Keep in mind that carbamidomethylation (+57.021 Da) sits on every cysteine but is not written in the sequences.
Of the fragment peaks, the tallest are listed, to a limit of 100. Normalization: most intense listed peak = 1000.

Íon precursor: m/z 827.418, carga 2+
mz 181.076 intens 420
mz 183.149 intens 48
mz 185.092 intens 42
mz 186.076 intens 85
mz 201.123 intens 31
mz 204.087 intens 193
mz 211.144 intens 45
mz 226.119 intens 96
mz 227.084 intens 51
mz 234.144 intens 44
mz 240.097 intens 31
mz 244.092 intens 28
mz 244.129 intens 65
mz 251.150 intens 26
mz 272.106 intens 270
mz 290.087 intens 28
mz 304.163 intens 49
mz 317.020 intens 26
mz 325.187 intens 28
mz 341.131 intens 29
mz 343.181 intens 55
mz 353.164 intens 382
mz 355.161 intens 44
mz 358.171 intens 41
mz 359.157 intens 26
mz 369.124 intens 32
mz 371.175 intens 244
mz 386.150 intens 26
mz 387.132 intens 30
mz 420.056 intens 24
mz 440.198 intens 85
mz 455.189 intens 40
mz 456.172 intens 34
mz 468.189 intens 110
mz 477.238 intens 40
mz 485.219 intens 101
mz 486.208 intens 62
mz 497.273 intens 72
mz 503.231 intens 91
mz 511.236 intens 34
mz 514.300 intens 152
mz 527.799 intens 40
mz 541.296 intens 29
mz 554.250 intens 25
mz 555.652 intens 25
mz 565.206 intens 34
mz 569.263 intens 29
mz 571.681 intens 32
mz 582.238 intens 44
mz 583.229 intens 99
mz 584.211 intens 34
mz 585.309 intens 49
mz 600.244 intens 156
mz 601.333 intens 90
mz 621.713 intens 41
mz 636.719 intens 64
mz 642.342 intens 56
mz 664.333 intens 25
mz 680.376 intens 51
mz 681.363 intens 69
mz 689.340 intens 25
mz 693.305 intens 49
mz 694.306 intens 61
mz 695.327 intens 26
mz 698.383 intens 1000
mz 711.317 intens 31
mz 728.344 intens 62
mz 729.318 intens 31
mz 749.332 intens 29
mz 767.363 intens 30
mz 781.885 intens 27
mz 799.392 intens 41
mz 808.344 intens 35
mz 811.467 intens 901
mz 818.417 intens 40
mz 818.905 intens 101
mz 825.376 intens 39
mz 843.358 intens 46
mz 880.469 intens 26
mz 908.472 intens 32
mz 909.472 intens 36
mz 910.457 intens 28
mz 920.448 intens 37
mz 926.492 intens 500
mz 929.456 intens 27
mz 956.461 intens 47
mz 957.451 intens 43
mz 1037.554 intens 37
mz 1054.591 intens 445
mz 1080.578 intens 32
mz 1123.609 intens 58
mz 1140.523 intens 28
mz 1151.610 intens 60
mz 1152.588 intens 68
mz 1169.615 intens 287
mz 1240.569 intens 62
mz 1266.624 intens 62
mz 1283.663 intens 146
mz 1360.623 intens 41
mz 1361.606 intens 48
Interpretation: no reliable match
Precursor neutral mass: 1652.821 Da

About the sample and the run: Cleavage enzyme: trypsin. The instrument in this experiment was Q Exactive; ions were fragmented by HCD.